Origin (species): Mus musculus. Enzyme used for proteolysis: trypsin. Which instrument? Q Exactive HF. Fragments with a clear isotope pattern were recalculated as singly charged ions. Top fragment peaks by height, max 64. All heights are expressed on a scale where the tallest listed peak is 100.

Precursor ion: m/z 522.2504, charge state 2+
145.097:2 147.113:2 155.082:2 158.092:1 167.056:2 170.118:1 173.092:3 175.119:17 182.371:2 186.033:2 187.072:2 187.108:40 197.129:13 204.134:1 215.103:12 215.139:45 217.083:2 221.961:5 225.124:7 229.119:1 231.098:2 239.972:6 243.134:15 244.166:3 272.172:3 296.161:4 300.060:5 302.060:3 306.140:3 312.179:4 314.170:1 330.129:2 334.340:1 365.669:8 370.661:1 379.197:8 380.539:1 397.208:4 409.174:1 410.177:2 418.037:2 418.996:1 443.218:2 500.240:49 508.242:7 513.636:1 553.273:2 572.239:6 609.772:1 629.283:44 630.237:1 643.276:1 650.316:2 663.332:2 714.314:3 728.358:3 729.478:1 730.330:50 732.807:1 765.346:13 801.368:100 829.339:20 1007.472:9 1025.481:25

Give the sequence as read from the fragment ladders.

The neutral mass is 1042.486 Da for the 2+ precursor at m/z 522.2504.

y series, C-terminal residue first, counted from water plus a proton (19.018):
y1 175.119: +156.101 = R
y2 312.179: +137.060 = H
y3 443.218: +131.039 = M
y4 500.240: +57.022 = G
y5 629.283: +129.043 = E
y6 730.330: +101.047 = T
y7 801.368: +71.038 = A
MH+ - last y ion: 242.13 = a gap that fits E + L/I, or K + N (order open)

Reading from the N-terminal end, the b series starts at a proton (1.007):
b2 243.134: +242.127 = a gap that fits E + L/I, or K + N (order open)
b3 314.170: +71.036 = A

From these steps alone: {242.127}ATEGMHR.

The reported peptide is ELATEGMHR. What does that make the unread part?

EL weighs 242.127, for the gap of 242.127.
The whole peptide comes to 1042.487 Da, against 1042.486 measured.

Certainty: 99%
Labelled peaks:
  175.119 y1 +R
  312.179 y2 +H
  443.218 y3 +M
  500.240 y4 +G
  629.283 y5 +E
  730.330 y6 +T
  365.669 y6(2+)
  801.368 y7 +A
  243.134 b2 +EL
  314.170 b3 +A
  158.092 y1-17
  306.140 y5-18(2+)
  225.124 b2-18
  296.161 b3-18
  397.208 b4-18
  714.314 b7-18
  215.139 a2
  145.097 internal AT-28
  155.082 internal AT-18
  173.092 internal AT
  187.072 internal EG
  231.098 internal TE